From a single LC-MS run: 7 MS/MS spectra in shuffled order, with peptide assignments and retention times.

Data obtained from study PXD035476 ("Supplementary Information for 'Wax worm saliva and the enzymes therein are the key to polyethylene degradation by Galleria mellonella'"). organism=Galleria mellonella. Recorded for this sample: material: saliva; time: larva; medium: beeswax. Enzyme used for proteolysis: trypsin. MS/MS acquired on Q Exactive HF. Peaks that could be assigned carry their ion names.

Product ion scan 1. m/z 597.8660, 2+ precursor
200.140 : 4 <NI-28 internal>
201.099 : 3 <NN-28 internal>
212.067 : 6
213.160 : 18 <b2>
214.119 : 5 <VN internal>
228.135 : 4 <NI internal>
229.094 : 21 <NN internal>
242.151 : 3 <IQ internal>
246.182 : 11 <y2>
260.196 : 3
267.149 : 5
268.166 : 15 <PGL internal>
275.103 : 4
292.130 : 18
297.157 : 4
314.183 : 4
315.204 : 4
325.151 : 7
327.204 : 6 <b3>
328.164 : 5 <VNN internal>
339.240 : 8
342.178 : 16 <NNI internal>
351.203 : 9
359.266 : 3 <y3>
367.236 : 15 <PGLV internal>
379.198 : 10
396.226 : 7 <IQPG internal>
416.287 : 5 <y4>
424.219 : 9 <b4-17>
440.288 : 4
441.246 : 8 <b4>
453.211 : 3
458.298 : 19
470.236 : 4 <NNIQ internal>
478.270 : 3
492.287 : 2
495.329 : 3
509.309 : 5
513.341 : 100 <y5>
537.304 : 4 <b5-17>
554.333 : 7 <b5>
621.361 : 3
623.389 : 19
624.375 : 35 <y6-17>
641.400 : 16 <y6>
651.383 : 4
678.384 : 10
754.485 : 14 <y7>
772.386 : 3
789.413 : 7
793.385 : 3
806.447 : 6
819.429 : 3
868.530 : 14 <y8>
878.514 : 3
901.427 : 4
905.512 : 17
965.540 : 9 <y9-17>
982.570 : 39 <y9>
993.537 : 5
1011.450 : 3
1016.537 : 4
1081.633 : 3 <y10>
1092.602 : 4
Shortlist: {"LVNNIQPGLVK": "99%"}
Looks chimeric with: YQVQGYPTIK, 2+, precursor 598.82. Ions: 260.196 = y2, 292.130 = b2, 458.298 = y4, 621.361 = y5, 678.384 = y6, 806.447 = y7, 905.512 = y8
RT (min): 26.1

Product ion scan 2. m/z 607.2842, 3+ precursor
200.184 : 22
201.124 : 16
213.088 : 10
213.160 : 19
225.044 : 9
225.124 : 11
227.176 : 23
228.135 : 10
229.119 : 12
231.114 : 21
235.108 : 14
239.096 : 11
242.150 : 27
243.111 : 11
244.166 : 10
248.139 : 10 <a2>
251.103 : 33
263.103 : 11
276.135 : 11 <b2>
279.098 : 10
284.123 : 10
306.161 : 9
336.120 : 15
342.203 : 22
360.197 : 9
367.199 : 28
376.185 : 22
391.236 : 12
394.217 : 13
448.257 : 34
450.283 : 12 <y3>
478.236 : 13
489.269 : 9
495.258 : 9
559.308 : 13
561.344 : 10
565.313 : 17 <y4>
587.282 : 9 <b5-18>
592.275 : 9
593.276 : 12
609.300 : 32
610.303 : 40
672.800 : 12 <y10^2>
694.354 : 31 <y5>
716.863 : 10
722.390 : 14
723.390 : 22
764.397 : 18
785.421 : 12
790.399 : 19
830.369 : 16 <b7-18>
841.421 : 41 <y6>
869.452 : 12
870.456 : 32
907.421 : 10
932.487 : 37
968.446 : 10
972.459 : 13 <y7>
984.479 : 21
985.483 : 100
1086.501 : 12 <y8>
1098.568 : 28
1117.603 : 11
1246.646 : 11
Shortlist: {"QFTVEENMFEDRFK": "99%"}
RT (min): 45.3

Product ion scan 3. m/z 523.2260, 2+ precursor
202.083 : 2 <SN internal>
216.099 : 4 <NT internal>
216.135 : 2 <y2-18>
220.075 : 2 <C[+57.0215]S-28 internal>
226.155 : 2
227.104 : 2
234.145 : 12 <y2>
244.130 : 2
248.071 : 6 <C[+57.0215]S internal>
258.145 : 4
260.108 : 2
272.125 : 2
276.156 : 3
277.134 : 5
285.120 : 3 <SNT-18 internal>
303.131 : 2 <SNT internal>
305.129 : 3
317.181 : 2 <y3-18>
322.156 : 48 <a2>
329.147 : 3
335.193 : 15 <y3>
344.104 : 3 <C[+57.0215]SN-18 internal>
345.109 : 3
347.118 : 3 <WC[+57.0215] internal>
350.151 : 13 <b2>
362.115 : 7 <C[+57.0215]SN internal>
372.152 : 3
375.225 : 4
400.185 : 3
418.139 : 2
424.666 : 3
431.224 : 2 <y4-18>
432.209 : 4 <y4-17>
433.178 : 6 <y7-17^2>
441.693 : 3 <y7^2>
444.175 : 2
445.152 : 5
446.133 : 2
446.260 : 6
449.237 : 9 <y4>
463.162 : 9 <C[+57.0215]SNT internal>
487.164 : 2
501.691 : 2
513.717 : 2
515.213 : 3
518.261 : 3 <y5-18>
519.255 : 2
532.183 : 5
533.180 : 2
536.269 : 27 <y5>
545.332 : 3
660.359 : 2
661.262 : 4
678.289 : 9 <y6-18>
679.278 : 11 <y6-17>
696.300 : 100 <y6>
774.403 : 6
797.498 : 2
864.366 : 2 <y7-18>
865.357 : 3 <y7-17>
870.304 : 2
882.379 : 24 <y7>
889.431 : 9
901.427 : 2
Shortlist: {"YWC[+57.0215]SNTSK": "99%"}
RT (min): 7.5

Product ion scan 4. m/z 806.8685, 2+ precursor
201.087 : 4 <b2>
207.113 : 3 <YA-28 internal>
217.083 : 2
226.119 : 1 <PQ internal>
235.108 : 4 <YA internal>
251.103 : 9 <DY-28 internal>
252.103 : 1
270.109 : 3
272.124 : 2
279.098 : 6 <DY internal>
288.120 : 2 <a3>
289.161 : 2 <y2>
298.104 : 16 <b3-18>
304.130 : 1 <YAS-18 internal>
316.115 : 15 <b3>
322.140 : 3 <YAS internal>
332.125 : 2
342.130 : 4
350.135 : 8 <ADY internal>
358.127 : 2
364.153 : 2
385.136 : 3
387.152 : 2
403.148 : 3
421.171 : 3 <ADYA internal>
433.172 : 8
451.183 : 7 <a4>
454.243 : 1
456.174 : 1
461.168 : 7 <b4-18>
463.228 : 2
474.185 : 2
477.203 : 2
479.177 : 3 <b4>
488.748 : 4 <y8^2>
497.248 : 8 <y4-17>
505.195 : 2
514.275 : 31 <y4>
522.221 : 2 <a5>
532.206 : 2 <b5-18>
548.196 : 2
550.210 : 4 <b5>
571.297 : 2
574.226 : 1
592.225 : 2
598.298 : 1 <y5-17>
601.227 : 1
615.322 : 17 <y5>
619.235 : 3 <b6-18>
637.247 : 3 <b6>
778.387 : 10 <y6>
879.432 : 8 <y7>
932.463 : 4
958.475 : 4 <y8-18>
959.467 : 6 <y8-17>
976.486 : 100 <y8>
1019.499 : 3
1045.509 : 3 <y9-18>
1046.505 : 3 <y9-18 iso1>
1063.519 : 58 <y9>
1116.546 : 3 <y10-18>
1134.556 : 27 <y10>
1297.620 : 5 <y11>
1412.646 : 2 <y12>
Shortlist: {"EADYASPTYTPQNR": "99%"}
RT (min): 19.6

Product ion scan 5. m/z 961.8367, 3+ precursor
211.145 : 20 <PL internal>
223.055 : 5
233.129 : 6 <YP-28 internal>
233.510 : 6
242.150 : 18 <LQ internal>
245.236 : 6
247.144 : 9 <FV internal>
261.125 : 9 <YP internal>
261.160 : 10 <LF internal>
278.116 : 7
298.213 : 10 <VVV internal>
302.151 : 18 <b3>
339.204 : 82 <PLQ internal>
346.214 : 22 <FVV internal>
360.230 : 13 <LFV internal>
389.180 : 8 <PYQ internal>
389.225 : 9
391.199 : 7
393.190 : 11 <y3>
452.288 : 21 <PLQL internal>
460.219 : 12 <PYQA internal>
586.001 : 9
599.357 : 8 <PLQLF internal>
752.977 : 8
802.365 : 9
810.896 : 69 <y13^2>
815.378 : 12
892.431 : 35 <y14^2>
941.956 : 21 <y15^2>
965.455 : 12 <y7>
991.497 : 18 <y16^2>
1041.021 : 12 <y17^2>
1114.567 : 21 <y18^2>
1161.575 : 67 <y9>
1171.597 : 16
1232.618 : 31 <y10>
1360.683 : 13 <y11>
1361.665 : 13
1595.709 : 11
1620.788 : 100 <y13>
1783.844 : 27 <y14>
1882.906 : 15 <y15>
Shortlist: {"GFPLQLFVVVYPYQAPVKEWESMR": "99%"}
RT (min): 78.5

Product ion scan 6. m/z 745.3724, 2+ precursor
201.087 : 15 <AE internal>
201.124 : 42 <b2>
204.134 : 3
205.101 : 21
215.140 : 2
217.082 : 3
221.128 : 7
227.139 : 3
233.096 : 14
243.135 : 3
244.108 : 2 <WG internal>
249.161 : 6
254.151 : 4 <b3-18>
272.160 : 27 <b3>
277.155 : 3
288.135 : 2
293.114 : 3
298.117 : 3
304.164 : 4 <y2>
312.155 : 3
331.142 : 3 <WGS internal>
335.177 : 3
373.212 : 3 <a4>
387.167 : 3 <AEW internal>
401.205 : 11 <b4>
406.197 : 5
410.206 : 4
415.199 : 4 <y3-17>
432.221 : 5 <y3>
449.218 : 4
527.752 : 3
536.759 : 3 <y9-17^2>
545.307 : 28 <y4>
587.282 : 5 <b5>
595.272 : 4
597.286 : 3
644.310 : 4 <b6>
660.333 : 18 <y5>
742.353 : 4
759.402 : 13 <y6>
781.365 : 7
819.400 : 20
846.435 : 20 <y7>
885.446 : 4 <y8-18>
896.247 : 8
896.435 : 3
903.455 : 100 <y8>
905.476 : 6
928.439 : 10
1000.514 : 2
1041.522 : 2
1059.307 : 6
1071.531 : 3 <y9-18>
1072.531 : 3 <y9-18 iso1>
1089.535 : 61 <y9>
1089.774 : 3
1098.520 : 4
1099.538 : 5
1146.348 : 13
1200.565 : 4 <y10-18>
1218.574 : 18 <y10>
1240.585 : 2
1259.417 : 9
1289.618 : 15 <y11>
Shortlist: {"SLAEWGSVDLQER": "99%"}
RT (min): 42.6

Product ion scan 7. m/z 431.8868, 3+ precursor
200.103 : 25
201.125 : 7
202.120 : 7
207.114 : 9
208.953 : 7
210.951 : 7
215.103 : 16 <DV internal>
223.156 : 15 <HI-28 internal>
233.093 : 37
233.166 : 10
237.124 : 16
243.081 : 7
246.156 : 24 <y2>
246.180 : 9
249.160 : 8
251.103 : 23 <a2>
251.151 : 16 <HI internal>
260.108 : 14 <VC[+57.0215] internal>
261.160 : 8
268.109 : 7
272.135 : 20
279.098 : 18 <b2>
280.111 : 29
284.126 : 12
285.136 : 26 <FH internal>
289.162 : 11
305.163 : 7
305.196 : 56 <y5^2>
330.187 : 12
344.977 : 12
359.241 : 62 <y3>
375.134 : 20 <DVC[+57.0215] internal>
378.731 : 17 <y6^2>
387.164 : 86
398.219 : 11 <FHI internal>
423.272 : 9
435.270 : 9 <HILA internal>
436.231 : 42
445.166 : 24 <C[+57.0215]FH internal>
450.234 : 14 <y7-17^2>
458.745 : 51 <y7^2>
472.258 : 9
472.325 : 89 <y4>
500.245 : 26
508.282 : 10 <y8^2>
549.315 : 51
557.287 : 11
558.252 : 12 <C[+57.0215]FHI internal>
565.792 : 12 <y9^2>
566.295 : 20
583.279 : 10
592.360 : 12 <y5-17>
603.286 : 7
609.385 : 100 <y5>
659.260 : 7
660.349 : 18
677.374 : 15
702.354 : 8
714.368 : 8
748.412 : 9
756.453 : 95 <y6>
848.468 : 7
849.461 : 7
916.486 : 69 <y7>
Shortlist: {"YDVC[+57.0215]FHILAR": "99%"}
RT (min): 37.5